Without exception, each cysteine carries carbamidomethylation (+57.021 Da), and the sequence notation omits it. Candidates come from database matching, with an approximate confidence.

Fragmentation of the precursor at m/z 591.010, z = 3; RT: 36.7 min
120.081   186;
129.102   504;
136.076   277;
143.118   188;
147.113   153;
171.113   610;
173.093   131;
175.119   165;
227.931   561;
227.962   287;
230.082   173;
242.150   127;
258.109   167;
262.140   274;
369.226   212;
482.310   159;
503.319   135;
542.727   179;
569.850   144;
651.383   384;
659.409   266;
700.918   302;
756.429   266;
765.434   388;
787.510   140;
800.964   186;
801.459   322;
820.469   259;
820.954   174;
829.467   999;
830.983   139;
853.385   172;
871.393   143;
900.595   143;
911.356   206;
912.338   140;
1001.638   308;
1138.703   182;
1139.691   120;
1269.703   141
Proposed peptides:
  LGAEVYHTLKGVIKDK, probability 99%
Modified residues: none
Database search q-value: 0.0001
Order not shown by the fragments: G11-V12, I13-K14
Annotation: 129.102: y1-18 | 136.076: Imm-Y | 143.118: a2 | 147.113: y1 | 171.113: b2 | 242.150: b3 | 258.109: int(GAE) | 262.140: y2 | 503.319: y4 | 569.850: y10^2+ | 651.383: y11^2+ | 659.409: y6 | 700.918: y12^2+ | 756.429: y13-18^2+ | 765.434: y13^2+ | 787.510: y7 | 800.964: y14^2+ | 801.459: y14^2+ isotope | 820.469: y15-18^2+ | 820.954: y15-17^2+ | 829.467: y15^2+ | 900.595: y8 | 1001.638: y9 | 1138.703: y10

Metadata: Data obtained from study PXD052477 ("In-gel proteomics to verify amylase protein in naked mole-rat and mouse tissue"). Organisms in this study: Mus musculus and Heterocephalus glaber. The sample: extract: in-gel tryptic digest. Proteolysis: trypsin. Spectra from Orbitrap Exploris 480, fragmentation method HCD.